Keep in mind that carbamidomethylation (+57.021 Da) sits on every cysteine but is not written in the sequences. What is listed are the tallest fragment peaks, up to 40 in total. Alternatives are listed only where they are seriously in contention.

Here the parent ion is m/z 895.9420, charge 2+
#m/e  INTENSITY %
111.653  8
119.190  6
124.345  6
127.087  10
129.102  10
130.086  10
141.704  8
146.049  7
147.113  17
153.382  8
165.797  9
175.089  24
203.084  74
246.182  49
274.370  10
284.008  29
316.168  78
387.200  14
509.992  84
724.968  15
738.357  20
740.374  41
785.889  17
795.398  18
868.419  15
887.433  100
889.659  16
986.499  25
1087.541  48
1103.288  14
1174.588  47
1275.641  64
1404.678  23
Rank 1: AMLAETSTVFHQNDVK
Confidence in the match: 99%
Elemental formula: C77H123N21O26S; Calculated mass: 1789.8669 Da; Backbone bonds with an ion: 11 of 15; Organism: Homo sapiens; Order taken from the database: A1-M2, H11-D14
Peak assignments: 129.10 y1-H2O+, 130.09 y1-NH3+, 147.11 y1+, 175.09 a2+, 203.08 b2+, 246.18 y2+, 316.17 b3+, 387.20 b4+, 738.36 y13++, 740.37 y6+, 785.89 y14-H2O++, 887.43 y7+, 986.50 y8+, 1087.54 y9+, 1174.59 y10+, 1275.64 y11+, 1404.68 y12+

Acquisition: The sample material stems from Homo sapiens. Method used for fragmentation: HCD.